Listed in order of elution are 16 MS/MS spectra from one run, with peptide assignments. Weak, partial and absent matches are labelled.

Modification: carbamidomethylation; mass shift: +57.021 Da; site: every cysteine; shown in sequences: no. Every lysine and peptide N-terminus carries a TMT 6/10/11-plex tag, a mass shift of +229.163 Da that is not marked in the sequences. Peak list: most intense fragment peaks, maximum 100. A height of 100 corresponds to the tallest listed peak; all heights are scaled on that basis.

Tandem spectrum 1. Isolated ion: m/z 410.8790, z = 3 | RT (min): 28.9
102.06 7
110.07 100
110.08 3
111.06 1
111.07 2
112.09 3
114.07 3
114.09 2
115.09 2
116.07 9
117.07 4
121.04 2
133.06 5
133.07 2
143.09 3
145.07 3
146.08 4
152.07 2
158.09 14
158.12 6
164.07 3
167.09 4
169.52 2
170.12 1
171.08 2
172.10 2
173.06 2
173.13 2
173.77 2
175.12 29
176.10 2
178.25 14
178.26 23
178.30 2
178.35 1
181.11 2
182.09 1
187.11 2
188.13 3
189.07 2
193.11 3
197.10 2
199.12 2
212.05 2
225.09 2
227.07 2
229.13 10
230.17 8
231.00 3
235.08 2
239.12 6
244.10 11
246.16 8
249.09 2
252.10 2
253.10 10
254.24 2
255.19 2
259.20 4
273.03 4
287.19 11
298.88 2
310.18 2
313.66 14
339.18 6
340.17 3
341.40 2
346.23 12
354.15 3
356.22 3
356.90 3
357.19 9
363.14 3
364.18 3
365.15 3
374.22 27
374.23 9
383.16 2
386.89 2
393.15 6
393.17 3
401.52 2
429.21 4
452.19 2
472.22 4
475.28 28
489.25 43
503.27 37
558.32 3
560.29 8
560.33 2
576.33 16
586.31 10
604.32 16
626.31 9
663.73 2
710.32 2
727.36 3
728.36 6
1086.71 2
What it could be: unknown

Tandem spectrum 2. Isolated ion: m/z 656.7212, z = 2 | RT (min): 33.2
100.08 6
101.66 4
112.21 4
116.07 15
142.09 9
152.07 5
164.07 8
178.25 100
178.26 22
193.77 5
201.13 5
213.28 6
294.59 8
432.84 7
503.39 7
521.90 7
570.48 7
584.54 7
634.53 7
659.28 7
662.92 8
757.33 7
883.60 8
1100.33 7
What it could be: unidentified

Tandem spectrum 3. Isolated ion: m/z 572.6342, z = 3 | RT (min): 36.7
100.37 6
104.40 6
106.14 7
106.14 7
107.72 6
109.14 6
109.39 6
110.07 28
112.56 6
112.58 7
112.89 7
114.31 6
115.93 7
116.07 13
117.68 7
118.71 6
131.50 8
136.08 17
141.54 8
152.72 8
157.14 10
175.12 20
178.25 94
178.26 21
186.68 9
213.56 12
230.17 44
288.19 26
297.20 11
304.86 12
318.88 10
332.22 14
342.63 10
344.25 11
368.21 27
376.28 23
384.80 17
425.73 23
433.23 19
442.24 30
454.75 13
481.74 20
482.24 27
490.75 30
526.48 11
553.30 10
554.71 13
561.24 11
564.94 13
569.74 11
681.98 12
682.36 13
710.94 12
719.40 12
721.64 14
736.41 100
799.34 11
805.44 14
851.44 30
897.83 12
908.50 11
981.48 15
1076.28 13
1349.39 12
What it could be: none found

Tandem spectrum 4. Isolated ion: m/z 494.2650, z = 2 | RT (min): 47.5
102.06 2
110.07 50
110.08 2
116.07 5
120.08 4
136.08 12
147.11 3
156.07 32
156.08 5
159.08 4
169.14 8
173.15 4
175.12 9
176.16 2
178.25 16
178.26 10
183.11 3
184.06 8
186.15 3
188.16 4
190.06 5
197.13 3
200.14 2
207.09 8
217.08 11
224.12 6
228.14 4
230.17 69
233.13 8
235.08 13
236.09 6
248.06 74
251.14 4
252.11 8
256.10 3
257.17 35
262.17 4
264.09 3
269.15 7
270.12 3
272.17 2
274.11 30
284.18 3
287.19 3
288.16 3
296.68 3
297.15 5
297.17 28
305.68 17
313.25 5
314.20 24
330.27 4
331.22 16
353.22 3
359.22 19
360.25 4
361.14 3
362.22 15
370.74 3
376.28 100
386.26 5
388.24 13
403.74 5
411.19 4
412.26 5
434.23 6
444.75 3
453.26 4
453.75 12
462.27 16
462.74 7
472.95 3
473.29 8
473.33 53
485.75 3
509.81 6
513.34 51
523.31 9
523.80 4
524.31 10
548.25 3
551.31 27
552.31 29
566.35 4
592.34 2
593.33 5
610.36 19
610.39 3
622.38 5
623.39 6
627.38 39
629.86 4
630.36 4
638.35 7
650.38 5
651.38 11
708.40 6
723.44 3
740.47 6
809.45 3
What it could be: unknown

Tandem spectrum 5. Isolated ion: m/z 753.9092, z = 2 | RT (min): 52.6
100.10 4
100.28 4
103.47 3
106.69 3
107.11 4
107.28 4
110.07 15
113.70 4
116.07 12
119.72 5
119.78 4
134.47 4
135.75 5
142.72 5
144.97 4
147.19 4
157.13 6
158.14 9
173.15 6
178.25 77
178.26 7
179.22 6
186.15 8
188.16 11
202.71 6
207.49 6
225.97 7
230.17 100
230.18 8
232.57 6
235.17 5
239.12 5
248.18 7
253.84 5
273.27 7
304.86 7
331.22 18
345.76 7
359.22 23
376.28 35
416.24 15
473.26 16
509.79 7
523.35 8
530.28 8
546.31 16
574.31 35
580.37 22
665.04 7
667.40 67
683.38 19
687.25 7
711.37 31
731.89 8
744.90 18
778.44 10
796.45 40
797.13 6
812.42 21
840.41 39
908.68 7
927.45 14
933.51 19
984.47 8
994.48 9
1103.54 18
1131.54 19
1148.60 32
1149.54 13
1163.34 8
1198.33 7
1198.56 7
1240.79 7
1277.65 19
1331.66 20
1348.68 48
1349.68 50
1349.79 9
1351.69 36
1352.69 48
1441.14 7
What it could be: not identified

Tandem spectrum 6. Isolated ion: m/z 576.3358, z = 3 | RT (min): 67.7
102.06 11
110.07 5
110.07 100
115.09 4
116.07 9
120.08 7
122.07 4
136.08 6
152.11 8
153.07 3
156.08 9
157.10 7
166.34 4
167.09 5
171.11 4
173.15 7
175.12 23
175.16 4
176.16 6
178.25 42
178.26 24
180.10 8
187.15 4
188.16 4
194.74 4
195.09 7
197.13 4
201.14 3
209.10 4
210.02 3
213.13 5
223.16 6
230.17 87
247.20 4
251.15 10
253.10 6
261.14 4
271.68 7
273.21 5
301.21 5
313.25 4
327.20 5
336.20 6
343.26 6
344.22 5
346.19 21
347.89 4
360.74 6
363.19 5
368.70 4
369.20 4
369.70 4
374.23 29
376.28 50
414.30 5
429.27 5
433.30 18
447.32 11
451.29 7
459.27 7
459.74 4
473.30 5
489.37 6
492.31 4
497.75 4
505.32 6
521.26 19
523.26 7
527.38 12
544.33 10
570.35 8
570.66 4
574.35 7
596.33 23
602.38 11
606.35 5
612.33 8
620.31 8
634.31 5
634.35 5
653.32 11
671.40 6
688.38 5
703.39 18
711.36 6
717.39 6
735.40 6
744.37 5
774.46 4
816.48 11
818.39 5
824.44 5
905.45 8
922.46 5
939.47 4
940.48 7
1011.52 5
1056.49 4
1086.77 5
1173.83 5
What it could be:
#1 SGSLELHATPEK (probable, 90%)
Chemical formula: C70[13C]8H129N17[15N]2O24
Backbone bonds with an ion: 8 of 11
Protein: 4Fe-4S ferredoxin iron-sulfur binding domain protein (Dhaf_2488, B8FUA2)
Protein positions: 187-198
Organism: Desulfitobacterium hafniense
Matched peaks: imm(H) = 110.07, intact tag = 230.17, y1 = 376.28, b2 = 374.23, b5 = 703.39, b6 = 816.48, y3 = 602.38, imm(E) = 102.06, b4 = 574.35, y2 = 505.32, y5 = 774.46, parent-NH3(3+) = 570.66

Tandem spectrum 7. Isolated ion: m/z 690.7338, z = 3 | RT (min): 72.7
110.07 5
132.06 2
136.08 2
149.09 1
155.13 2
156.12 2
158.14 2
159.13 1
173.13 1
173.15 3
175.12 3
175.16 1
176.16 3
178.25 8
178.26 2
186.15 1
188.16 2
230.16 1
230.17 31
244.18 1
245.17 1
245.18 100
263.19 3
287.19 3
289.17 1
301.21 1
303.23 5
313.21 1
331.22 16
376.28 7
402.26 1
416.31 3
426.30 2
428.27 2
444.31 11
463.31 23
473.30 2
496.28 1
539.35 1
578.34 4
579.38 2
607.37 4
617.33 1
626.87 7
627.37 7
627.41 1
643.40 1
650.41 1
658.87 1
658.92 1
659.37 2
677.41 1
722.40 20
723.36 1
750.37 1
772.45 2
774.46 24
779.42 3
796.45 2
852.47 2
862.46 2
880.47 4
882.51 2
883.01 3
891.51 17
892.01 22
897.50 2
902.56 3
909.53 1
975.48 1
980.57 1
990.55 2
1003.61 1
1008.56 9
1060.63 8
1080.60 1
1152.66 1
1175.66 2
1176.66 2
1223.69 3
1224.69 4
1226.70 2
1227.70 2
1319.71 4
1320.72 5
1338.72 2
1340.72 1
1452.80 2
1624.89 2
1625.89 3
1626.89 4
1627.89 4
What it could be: no confident match

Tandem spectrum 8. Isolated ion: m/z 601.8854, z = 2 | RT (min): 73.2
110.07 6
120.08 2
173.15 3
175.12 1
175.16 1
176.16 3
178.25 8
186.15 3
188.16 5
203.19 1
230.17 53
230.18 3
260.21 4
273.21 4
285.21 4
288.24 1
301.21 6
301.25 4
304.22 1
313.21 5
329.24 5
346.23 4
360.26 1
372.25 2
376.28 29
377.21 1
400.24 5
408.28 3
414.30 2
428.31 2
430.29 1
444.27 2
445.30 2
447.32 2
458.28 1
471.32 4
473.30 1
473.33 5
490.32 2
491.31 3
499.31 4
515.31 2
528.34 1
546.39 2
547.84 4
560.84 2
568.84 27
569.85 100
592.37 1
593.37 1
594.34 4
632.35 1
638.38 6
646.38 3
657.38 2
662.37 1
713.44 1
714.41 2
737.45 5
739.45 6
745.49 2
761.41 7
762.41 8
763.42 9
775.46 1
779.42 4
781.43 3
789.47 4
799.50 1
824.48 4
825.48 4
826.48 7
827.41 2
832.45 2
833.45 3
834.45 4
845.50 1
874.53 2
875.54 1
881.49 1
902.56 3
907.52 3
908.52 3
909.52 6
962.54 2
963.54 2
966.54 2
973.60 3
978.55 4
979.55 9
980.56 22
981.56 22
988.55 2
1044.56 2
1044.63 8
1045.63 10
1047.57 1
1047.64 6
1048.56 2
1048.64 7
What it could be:
#1 ALGGEGLK (probable, 85%)
Chemical formula: C48[13C]8H97N11[15N]2O15
Backbone bonds with an ion: 7 of 7
Protein: Probable glycine dehydrogenase (decarboxylating) subunit 2 (gcvPB, B8FT30)
Protein positions: 343-350
Organism: Desulfitobacterium hafniense
Matched peaks: intact tag = 230.17, y1 = 376.28, b1 = 301.21, y6 = 789.47, b3 = 471.32, a1 = 273.21, y7 = 902.56, b2 = 414.30, b6 = 714.41, b5 = 657.38, y3 = 546.39, parent-NH3(2+) = 593.37, b4 = 528.34

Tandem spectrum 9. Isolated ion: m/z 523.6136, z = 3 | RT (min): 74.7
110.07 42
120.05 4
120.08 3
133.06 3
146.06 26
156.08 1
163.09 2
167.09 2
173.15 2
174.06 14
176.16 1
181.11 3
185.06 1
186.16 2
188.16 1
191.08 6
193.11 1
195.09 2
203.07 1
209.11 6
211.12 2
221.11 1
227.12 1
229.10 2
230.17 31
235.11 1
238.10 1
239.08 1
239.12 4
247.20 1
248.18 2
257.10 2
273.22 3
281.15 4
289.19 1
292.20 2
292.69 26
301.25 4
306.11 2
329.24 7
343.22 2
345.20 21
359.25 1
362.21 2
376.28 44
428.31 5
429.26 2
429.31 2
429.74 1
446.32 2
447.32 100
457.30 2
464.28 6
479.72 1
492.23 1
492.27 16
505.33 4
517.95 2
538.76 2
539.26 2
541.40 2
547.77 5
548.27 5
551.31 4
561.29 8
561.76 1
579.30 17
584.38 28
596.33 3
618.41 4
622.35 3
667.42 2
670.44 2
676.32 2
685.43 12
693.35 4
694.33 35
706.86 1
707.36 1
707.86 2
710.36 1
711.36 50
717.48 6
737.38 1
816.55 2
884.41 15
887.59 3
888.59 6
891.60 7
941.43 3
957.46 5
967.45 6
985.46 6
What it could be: no confident match

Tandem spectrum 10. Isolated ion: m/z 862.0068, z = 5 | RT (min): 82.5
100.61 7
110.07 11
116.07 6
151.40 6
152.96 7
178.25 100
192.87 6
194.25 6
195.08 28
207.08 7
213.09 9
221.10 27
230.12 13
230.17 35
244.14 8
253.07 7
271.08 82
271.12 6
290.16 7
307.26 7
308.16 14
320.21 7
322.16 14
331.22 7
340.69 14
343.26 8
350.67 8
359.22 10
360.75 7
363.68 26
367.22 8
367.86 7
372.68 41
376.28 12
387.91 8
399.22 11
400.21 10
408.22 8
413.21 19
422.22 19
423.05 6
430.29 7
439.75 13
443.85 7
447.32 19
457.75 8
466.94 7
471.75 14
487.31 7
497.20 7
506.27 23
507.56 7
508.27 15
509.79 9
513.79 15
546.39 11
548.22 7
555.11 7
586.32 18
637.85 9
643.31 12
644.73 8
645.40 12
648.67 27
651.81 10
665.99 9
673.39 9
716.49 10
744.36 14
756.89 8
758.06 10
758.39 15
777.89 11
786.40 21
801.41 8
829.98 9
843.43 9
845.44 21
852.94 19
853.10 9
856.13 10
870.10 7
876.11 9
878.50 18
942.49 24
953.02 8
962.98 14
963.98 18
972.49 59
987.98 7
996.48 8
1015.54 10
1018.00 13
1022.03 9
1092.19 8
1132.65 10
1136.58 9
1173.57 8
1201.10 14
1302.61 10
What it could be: unidentified

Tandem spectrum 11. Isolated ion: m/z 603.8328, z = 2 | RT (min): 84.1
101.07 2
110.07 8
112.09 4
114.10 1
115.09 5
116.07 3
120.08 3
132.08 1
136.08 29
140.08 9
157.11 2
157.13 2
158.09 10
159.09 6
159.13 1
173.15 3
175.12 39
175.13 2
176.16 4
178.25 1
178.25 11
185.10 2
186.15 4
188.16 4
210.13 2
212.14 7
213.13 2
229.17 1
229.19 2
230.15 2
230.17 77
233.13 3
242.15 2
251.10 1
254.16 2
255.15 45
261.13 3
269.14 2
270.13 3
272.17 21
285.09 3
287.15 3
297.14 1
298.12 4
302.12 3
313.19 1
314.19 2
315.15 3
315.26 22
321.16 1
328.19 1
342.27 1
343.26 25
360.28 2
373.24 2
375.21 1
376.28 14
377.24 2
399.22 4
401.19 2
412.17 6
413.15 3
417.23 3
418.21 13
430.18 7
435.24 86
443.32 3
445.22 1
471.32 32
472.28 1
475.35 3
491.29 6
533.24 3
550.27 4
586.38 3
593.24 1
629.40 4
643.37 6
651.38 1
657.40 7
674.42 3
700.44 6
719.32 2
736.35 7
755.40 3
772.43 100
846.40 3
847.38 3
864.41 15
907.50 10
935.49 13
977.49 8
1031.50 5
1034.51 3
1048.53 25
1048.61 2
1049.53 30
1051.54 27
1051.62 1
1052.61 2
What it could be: not identified

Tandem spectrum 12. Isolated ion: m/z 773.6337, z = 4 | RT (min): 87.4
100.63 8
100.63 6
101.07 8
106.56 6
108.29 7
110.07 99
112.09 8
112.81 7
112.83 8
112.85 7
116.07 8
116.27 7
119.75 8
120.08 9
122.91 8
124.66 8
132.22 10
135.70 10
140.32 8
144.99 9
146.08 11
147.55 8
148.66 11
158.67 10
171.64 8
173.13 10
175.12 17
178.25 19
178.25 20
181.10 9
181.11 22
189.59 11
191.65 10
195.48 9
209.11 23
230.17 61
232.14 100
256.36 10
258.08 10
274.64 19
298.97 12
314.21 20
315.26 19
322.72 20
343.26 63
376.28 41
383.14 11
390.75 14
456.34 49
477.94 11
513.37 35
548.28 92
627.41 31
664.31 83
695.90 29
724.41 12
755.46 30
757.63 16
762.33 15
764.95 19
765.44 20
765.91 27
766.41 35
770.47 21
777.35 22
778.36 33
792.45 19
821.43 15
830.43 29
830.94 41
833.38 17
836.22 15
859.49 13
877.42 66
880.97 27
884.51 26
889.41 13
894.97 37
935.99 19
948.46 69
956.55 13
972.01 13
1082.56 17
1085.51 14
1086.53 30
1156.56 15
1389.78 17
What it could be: not identified

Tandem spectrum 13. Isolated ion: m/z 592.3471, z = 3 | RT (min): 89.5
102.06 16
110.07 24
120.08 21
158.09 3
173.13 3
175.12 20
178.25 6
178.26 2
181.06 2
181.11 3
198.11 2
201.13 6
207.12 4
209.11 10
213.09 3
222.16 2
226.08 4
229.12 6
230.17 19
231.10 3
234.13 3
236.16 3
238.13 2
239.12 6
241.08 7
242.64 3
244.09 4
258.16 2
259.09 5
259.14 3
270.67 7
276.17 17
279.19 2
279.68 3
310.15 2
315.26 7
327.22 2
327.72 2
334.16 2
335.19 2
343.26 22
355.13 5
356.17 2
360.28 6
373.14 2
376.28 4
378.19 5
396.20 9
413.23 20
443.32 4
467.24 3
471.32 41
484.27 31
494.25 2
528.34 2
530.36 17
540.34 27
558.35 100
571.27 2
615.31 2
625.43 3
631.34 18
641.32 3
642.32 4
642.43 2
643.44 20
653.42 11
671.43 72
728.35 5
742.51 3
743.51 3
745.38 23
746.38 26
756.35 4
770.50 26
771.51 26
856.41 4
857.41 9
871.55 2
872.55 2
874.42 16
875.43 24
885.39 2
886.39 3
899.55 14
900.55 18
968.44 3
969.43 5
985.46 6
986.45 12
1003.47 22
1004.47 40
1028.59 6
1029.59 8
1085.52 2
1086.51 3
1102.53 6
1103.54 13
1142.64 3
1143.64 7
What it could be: no peptide assigned

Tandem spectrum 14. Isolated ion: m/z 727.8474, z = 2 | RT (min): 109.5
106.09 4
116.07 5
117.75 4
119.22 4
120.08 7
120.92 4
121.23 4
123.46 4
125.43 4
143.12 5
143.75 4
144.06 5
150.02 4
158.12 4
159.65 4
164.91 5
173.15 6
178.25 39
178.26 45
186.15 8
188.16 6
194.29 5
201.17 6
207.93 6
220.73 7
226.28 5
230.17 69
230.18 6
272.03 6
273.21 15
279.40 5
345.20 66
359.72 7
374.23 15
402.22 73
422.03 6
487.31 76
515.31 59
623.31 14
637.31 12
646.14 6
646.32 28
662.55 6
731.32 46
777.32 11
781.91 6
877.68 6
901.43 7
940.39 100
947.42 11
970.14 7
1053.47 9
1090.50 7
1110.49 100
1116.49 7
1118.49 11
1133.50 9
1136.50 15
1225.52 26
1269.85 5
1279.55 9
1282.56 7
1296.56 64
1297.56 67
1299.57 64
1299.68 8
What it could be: no reliable match

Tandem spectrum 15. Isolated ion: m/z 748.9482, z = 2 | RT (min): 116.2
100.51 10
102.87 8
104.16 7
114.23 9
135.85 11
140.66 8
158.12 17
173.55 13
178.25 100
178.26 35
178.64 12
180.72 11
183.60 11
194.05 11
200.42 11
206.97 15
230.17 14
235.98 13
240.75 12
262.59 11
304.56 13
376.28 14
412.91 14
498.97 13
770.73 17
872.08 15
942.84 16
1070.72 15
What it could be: unassigned

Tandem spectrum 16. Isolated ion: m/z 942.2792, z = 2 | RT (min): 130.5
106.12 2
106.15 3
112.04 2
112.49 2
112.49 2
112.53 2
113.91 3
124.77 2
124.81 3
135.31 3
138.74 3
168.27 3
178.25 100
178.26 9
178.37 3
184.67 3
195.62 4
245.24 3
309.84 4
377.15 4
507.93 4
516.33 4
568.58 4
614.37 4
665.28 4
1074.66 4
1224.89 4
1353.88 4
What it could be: no reliable match

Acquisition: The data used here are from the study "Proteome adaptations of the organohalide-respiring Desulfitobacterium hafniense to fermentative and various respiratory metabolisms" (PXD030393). Sample from Desulfitobacterium hafniense DCB-2. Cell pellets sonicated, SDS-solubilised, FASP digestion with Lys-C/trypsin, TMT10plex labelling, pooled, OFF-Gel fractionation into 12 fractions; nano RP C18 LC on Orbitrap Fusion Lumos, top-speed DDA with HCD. Sample details: strain: DCB-2; material: cells; extract: OFF-Gel peptide fraction; fraction: 05. Digestion was done with trypsin. Mass spectrometer: Orbitrap Fusion Lumos. Fragmentation method: HCD.